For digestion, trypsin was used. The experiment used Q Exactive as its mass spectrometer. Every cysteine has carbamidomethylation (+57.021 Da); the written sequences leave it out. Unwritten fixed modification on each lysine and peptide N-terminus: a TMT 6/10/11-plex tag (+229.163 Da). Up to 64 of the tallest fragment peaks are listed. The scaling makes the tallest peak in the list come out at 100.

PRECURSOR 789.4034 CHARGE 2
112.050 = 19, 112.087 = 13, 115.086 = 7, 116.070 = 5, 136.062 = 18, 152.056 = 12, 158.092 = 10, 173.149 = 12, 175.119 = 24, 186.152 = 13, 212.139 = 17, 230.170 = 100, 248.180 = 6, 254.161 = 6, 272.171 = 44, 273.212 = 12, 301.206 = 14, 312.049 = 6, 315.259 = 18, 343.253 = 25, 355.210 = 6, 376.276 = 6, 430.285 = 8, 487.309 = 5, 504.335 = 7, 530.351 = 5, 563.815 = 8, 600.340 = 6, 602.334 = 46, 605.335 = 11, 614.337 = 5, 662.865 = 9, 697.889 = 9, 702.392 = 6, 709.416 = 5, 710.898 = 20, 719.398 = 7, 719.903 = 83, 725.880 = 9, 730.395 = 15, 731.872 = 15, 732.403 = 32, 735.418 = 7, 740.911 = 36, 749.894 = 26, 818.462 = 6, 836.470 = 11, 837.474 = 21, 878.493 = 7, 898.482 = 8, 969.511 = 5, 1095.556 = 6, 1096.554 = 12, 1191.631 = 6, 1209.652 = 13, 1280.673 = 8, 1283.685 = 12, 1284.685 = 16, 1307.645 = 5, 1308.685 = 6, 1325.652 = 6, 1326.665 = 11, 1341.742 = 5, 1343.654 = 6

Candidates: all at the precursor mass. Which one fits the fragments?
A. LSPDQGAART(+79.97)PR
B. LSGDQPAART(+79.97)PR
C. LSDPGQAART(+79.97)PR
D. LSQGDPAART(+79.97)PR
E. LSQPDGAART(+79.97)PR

B. Counting the matched b and y ions gives 6 for A, 9 for B, 6 for C, 7 for D and 6 for E.

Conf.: secure
Identified fragments:
112.087  imm(R-NH3)
158.092  y1-NH3
175.119  y1
230.170  intact tag
254.161  y2-H2O
272.171  y2
315.259  a1
343.253  b1
355.210  y3-H3PO4
430.285  b2
487.309  b3
602.334  b4
702.392  a5
730.395  b5
878.493  y8-H3PO4
898.482  b7
969.511  b8